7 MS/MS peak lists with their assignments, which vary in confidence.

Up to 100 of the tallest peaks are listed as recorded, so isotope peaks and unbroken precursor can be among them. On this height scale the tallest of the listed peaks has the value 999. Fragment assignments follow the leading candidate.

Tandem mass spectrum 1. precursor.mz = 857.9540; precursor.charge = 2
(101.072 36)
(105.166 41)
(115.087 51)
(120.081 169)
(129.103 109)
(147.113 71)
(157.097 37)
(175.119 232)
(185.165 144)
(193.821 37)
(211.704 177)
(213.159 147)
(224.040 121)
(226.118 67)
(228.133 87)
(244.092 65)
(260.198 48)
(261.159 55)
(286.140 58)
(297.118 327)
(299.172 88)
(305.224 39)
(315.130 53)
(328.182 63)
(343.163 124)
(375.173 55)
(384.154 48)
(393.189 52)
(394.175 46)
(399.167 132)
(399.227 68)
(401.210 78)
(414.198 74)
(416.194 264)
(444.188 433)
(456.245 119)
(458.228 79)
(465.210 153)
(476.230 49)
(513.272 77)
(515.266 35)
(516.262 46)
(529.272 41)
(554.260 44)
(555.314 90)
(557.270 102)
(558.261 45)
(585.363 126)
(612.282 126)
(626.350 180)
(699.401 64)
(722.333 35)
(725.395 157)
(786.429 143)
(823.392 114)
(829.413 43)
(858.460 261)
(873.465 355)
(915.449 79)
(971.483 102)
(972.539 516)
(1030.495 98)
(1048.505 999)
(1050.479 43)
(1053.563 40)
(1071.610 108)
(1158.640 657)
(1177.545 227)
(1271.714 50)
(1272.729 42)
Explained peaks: 147.113 y1 +K; 260.198 y2 +L; 585.363 y5 +PDL; 699.401 y6 +N; 786.429 y7 +S; 873.465 y8 +S; 972.539 y9 +V; 1071.610 y10 +V; 1158.640 y11 +S; 1271.714 y12 +I; 297.118 b4; 444.188 b5 +F; 557.270 b6 +I; 129.103 y1-18; 416.194 a5; 120.081 imm(F)
Possible peptides: {"N[Ammonia-loss]GAAFISVVSSNPDLLK": "70%"}
Precursor neutral mass: 1713.893 Da

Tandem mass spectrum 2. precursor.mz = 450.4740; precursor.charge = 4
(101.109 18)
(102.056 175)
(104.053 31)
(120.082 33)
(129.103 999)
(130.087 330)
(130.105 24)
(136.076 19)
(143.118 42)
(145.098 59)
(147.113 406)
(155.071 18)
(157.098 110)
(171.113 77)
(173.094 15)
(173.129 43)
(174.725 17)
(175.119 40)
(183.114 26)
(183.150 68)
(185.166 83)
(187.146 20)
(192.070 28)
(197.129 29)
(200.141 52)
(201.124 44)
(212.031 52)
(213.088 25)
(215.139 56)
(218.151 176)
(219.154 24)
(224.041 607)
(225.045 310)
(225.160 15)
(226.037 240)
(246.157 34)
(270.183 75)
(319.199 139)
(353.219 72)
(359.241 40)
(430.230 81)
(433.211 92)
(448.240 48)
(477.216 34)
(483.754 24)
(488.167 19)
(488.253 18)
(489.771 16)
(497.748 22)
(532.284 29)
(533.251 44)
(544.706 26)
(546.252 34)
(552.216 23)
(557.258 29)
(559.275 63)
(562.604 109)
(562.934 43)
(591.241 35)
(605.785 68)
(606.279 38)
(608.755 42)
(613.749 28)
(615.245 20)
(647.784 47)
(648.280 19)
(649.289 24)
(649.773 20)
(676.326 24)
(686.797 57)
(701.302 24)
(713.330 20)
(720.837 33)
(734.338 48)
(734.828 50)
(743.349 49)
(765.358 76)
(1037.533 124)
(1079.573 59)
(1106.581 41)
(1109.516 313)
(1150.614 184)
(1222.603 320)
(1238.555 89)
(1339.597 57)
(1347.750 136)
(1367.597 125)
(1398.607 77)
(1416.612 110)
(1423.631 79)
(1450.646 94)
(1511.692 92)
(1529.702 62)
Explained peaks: 147.113 y1 +K; 218.151 y2 +A; 319.199 y3 +T; 448.240 y4 +E; 552.216 y10^2+; 608.755 y11^2+ +L; 1416.612 y13 +TV; 1529.702 y14 +L; 765.358 y14^2+; 171.113 b2 +IG; 270.183 b3 +V; 1222.603 b12; 129.103 y1-18; 130.087 y1-17; 200.141 y2-18; 201.124 y2-17; 430.230 y4-18; 559.275 y5-18; 649.289 y12-18^2+; 649.773 y12-17^2+; 1398.607 y13-18; 1511.692 y14-18; 143.118 a2; 101.109 imm(K); 102.056 imm(E); 130.105 y1-18 isotope; 219.154 y2 isotope
Possible peptides: {"IGVLTVLNGTTDEETAK plus a calcium ion in place of two protons (+37.947 Da), site not determined": "90%"}
Taxon: Bacillus subtilis | Precursor neutral mass: 1797.867 Da

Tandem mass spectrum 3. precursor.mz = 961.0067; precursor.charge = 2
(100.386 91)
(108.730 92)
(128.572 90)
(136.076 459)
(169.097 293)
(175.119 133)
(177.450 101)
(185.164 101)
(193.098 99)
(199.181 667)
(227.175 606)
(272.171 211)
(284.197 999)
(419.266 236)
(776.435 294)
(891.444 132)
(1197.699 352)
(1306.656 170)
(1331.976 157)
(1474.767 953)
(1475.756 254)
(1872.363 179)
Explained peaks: -
Possible peptides: no reliable match
Precursor neutral mass: 1919.999 Da

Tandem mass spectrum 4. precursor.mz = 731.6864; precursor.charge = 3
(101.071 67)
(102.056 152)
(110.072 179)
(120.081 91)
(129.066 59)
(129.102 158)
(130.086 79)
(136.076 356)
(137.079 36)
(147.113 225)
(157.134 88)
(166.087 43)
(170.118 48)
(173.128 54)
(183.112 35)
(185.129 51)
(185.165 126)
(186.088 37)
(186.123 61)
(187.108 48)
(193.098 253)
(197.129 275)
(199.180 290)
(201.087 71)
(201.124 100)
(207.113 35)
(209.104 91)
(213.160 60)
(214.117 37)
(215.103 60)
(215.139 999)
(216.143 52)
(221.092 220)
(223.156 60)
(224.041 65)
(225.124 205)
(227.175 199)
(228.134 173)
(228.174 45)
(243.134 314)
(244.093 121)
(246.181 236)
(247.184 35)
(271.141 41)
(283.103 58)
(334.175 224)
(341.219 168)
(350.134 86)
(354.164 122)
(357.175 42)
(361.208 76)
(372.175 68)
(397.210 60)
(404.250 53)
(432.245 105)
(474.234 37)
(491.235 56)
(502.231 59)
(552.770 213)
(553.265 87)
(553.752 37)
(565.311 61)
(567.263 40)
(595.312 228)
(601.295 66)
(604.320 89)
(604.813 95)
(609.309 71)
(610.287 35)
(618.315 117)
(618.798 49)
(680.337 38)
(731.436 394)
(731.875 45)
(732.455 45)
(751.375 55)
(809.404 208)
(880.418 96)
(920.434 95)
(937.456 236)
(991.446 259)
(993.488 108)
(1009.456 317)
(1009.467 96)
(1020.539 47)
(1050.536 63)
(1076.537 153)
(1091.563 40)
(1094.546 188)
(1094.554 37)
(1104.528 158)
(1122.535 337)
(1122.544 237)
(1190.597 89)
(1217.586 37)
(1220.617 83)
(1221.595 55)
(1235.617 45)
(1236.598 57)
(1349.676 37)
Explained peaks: 147.113 y1 +K; 246.181 y2 +V; 361.208 y3 +D; 432.245 y4 +A; 595.312 y5 +Y; 809.404 y7 +DV; 937.456 y8 +Q; 1050.536 y9 +I; 221.092 b2 +GY; 334.175 b3 +L; 129.102 y1-18; 130.086 y1-17; 920.434 y8-17; 502.231 b5-17; 601.295 b6-17; 193.098 a2; 283.103 internal-N[Ammonia-loss]GQ; 350.134 internal-YAD; 357.175 internal-QDI; 101.071 imm(Q); 136.076 imm(Y); 137.079 imm(Y) isotope; 247.184 y2 isotope
Possible peptides: {"GYLANVN[Ammonia-loss]GQQDIQDVYADVK": "35%", "GYLAN[Ammonia-loss]VNGQQDIQDVYADVK": "25%", "GYLANVNGQ[Ammonia-loss]QDIQDVYADVK": "5%", "GYLANVNGQQ[Ammonia-loss]DIQDVYADVK": "5%"}
Precursor neutral mass: 2192.037 Da

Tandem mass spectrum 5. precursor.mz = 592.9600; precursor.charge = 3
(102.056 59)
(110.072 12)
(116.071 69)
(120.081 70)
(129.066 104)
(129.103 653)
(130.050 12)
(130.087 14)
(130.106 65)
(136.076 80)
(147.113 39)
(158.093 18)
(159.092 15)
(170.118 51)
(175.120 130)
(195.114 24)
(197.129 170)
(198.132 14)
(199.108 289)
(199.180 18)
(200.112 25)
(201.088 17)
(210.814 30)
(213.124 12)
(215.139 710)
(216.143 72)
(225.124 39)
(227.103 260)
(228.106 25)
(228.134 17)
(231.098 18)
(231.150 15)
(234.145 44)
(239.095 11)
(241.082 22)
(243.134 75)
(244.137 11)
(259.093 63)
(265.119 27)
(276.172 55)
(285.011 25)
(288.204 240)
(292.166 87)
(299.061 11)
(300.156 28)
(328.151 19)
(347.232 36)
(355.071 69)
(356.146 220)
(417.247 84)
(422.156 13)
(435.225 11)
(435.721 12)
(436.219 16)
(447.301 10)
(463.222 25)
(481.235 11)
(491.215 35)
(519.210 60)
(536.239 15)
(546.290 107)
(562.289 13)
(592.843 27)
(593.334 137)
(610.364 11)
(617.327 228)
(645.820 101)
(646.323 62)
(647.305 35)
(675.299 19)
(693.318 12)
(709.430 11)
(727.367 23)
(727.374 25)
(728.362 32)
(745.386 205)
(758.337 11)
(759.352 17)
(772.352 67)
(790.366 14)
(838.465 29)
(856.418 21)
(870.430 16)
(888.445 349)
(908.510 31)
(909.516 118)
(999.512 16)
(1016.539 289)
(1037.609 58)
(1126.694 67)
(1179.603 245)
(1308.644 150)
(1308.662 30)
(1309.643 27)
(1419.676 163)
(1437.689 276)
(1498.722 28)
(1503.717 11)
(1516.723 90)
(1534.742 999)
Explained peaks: 175.120 y1 +R; 288.204 y2 +L; 417.247 y3 +E; 546.290 y4 +E; 617.327 y5 +A; 745.386 y6 +Q; 888.445 y7 +E[Methyl]; 1016.539 y8 +K; 1179.603 y9 +Y; 1308.644 y10 +E; 1437.689 y11 +E; 1534.742 y12 +P; 243.134 b2 +EI; 158.093 y1-17; 727.374 y6-18; 728.362 y6-17; 870.430 y7-18; 435.721 y7-18^2+; 999.512 y8-17; 645.820 y10-18^2+; 1419.676 y11-18; 1516.723 y12-18; 225.124 b2-18; 436.219 b7-18^2+; 102.056 a1; 215.139 a2; 199.108 internal-PE-28; 201.088 internal-AE; 227.103 internal-PE; 231.098 internal-EE-28; 241.082 internal-EE-18; 259.093 internal-EE; 292.166 internal-YK; 356.146 internal-PEE; 422.156 internal-EEY; 435.225 internal-YKE[Methyl]; 519.210 internal-PEEY; 647.305 internal-PEEYK; 790.366 internal-PEEYKE[Methyl]; 136.076 imm(Y); 200.112 internal-PE-28 isotope; 216.143 a2 isotope; 228.106 internal-PE isotope; 244.137 b2 isotope; 646.323 y10-18^2+ isotope; 1309.643 y10 isotope
Possible peptides: {"EIPEEYKE[Methyl]QAEELR": "90%"}
Monoisotopic mass: 1775.8578 Da | Precursor mass error: +0.2 ppm | Intensity explained: 70% | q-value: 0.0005 | Taxon: Bacillus subtilis | Precursor neutral mass: 1775.858 Da | Order taken from the database: E1-I2

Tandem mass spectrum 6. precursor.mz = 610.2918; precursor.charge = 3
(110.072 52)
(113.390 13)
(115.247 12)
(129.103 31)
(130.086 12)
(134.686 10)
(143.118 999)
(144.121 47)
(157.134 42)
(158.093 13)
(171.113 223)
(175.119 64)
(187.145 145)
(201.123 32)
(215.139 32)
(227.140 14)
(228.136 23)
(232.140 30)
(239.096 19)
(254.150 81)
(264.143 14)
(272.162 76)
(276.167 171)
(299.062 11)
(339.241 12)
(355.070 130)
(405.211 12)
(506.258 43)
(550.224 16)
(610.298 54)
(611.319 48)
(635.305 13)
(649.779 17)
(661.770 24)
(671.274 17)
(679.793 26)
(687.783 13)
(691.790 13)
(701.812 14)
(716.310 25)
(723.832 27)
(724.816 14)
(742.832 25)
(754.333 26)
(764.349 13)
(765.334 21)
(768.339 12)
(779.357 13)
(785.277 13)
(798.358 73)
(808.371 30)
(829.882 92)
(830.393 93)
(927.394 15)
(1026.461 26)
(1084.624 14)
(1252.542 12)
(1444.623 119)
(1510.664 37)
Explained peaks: -
Possible peptides: unassigned
Precursor neutral mass: 1827.854 Da

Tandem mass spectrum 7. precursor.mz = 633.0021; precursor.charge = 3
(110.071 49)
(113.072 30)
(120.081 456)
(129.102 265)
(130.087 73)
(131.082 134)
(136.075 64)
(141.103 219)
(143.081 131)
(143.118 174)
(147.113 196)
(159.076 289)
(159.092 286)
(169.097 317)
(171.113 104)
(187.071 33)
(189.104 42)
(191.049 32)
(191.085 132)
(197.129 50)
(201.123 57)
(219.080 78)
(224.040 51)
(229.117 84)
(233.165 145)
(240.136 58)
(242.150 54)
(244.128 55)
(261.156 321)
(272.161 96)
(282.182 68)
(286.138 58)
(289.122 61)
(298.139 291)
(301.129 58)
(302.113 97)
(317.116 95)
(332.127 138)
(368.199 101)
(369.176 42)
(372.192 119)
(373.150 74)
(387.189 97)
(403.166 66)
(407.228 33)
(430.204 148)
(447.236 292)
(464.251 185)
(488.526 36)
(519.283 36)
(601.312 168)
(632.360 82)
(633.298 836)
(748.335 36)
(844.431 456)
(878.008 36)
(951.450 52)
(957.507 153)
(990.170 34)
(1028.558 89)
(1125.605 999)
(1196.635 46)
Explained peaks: 147.113 y1 +K; 187.071 b2 +AD; 286.138 b3 +V; 387.189 b4 +T; 129.102 y1-18; 130.087 y1-17; 369.176 b4-18; 159.076 a2; 110.071 imm(H); 136.075 imm(Y)
Possible peptides: {"ADVTGLGNEVRIHYPQK": "30%"}
Precursor neutral mass: 1895.984 Da

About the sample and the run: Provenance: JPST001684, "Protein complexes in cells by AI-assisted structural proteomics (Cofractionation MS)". The sample was prepared from Bacillus subtilis subsp. subtilis str. 168. Protein cleavage by trypsin. Instrument | Q Exactive.